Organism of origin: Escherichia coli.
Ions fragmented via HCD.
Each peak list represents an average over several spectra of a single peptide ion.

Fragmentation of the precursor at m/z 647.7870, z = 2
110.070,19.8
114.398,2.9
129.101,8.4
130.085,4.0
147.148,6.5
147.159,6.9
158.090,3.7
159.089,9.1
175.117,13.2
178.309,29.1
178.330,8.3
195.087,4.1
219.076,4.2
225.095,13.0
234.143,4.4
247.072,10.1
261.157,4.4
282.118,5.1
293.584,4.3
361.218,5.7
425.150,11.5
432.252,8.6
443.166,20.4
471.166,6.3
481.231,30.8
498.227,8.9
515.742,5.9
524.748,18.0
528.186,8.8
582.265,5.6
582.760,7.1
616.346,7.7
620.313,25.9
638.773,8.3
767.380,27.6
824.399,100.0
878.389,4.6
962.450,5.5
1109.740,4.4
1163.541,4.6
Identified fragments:
m/z 175.117: y1 +R
m/z 361.218: y3 +SV
m/z 432.252: y4 +A
m/z 620.313: y6 +GM
m/z 767.380: y7 +F
m/z 824.399: y8 +G
m/z 481.231: y9 2+ +H
m/z 524.748: y10 2+ +S
m/z 582.265: y11 2+ +D
m/z 247.072: b2 +MD
m/z 471.166: b4 +SH
m/z 528.186: b5 +G
m/z 158.090: y1-NH3
m/z 515.742: y10-H2O 2+
m/z 219.076: a2
m/z 443.166: a4
m/z 638.773: precursor-H2O 2+
m/z 195.087: internal-HG
m/z 225.095: internal-SH
m/z 282.118: internal-SHG
m/z 110.070: immonium H
m/z 582.760: y11 2+ iso1
Assignment: MDSHGFGMASVR
Conf.: 99%
Not ruled out: none found
Calculated mass: 1293.5594 Da; Bonds covered: 9 of 11; Protein: 2-amino-3-ketobutyrate coenzyme A ligase (kbl, P0AB77); Organism: Escherichia coli; Residues the ladder does not order: G7-M8, S10-V11